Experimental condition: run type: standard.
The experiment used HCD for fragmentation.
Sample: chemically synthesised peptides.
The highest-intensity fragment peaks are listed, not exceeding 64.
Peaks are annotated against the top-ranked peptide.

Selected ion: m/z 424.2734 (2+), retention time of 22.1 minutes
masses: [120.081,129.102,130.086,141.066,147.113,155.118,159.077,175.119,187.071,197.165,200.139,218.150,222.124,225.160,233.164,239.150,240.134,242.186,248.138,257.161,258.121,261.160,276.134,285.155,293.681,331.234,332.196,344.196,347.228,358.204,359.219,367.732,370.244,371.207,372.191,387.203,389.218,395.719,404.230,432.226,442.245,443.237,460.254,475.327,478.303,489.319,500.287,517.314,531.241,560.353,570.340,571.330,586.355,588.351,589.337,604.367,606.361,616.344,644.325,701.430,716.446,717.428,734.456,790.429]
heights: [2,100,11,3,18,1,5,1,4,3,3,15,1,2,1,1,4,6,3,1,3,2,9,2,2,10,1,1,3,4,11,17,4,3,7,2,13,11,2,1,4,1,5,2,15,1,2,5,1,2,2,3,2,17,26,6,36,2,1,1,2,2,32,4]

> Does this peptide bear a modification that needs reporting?
No, there is none to report.

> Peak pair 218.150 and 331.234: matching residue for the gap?
Spacing 113.084 -> leucine or isoleucine (L/I), residue mass 113.084.

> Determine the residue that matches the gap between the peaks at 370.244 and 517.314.
Taking the difference yields 147.070, in agreement with phenylalanine (F), residue mass 147.068.

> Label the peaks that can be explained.
* 147.113 = y1 +K
* 218.150 = y2 +A
* 331.234 = y3 +L
* 478.303 = y4 +F
* 606.361 = y5 +Q
* 734.456 = y6 +K
* 367.732 = y6 2+
* 242.186 = b2 +IK
* 370.244 = b3 +Q
* 517.314 = b4 +F
* 701.430 = b6 +LA
* 129.102 = y1-H2O
* 130.086 = y1-NH3
* 200.139 = y2-H2O
* 589.337 = y5-NH3
* 717.428 = y6-NH3
* 359.219 = y6-NH3 2+
* 225.160 = b2-NH3
* 500.287 = b4-NH3
* 489.319 = a4
* 233.164 = int FL-CO
* 248.138 = int QF-CO
* 257.161 = int KQ
* 261.160 = int FL
* 276.134 = int QF
* 332.196 = int FLA
* 389.218 = int QFL
* 404.230 = int KQF
* 460.254 = int QFLA
* 120.081 = imm. F

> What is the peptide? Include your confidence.
IKQFLAK
Probability correct: 99%